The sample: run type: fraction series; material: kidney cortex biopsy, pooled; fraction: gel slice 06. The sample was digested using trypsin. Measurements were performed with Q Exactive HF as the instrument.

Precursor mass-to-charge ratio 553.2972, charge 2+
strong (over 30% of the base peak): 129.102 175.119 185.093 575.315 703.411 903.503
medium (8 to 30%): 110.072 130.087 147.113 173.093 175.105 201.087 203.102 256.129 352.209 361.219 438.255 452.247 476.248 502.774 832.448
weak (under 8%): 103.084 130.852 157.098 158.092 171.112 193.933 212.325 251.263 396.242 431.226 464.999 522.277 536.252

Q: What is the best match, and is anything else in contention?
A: TTAEKVDSVR, probability 0.99

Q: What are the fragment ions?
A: 158.092 y1-NH3, 173.093 TA internal, 175.105 a2, 175.119 y1, 185.093 b2-H2O, 201.087 AE internal, 203.102 b2, 256.129 b3-H2O, 352.209 y6(2+), 361.219 y3, 452.247 y8(2+), 476.248 y4, 502.774 y9(2+), 575.315 y5, 703.411 y6, 832.448 y7, 903.503 y8

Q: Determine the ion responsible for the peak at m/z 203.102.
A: The identity of the m/z 203.102 peak is b2: the first 2 residues (TT), charge 1+.

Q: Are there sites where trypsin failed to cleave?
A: Missed cleavage count: 1; located after K5.

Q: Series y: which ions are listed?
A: y1, y3, y4, y5, y6, y7, y8 and y9.